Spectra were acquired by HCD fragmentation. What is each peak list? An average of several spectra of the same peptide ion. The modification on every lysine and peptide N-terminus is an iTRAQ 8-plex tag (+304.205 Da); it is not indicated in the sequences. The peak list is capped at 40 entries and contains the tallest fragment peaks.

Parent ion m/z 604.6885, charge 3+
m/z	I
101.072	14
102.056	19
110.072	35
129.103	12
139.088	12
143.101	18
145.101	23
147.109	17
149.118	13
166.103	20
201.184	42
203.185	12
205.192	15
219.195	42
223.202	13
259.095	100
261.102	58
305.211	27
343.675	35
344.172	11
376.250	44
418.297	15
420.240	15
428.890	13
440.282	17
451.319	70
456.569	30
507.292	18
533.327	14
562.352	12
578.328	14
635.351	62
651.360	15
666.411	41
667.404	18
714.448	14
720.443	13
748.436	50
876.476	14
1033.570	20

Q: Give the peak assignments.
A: 101.072 immonium Q; 305.211 tag ion; 376.250 b(1); 451.319 y(1); 507.292 b(2); 562.352 y(2)-NH3; 578.328 b(3); 635.351 b(4); 666.411 y(3); 667.404 y(3) iso1; 720.443 a(5); 748.436 b(5); 1033.570 b(8)

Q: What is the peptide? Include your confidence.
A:
#1 AMAGLIDGISQK, high, 99%

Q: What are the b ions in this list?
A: b1, b2, b3, b4, b5 and b8.